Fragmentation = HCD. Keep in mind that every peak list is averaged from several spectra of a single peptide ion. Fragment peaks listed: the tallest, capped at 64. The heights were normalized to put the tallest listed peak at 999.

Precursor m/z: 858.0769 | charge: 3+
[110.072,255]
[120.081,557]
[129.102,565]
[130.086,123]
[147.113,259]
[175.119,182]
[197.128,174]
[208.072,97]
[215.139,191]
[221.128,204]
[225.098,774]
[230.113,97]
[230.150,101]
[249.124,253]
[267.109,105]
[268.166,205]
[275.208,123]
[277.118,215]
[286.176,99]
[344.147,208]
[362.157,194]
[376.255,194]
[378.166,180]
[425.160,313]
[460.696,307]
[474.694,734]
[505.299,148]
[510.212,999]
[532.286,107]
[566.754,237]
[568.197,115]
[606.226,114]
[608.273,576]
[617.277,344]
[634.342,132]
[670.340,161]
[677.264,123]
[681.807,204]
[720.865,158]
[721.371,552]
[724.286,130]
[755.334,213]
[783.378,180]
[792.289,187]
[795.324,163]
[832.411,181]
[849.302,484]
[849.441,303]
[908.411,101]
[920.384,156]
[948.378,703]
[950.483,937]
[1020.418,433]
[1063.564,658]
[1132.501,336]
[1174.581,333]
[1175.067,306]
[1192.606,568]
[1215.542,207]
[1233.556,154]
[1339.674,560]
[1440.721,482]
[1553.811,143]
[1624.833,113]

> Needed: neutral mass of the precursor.
2571.209 Da; that is (m/z − 1.00728) times 3.

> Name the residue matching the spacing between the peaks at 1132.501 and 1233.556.
The residue matching the gap of 101.055 is threonine (T), residue mass 101.048.

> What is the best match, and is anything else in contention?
{"SHHEDADGVALTFELTQSEETKK": 0.99}

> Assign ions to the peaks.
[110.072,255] imm. H
[120.081,557] imm. F
[129.102,565] y1-H2O
[130.086,123] y1-NH3
[147.113,259] y1
[175.119,182] unassigned
[197.128,174] int(LT-H2O)
[208.072,97] unassigned
[215.139,191] int(LT)
[221.128,204] int(TF-CO)
[225.098,774] b2
[230.113,97] int(TQ)
[230.150,101] int(TK)
[249.124,253] int(TF)
[267.109,105] int(HE)
[268.166,205] int(ALT-H2O)
[275.208,123] y2
[277.118,215] int(FE)
[286.176,99] int(ALT)
[344.147,208] b3-H2O
[362.157,194] b3
[376.255,194] y3
[378.166,180] int(TFE)
[425.160,313] b8++
[460.696,307] unassigned
[474.694,734] b9++
[505.299,148] y4
[510.212,999] b10++
[532.286,107] y9++
[566.754,237] b11++
[568.197,115] unassigned
[606.226,114] b5
[608.273,576] b12-H2O++
[617.277,344] b12++
[634.342,132] y5
[670.340,161] y11++
[677.264,123] b6
[681.807,204] b13-H2O++
[720.865,158] y12++
[721.371,552] y6
[724.286,130] unassigned
[755.334,213] b14++
[783.378,180] y21+++
[792.289,187] b7
[795.324,163] unassigned
[832.411,181] y7-NH3
[849.302,484] unassigned
[849.441,303] unassigned
[908.411,101] unassigned
[920.384,156] a9
[948.378,703] b9
[950.483,937] y8
[1020.418,433] unassigned
[1063.564,658] y9
[1132.501,336] b11
[1174.581,333] unassigned
[1175.067,306] unassigned
[1192.606,568] y10
[1215.542,207] b12-H2O
[1233.556,154] b12
[1339.674,560] y11
[1440.721,482] y12
[1553.811,143] y13
[1624.833,113] y14